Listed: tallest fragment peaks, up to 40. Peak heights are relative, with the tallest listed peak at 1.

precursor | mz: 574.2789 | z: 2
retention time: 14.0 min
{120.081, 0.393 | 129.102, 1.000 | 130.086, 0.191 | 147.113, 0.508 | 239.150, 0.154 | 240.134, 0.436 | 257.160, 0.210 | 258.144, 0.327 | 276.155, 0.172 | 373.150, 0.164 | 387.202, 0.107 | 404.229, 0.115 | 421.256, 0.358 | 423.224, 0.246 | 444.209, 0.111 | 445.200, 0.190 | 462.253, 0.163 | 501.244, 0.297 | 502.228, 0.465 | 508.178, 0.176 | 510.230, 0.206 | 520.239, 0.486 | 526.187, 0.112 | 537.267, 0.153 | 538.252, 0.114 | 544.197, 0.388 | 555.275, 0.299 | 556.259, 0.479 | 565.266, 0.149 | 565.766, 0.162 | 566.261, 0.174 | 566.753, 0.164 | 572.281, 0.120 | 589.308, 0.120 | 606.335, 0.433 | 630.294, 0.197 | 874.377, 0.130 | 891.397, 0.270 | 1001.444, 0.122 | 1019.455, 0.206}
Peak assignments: none made
Ranking: not identified
Observed mass: 1146.543 Da

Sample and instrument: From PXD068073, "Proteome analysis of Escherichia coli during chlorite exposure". Species of origin: Escherichia coli. The protease used was trypsin. Analysis was carried out on Orbitrap Astral.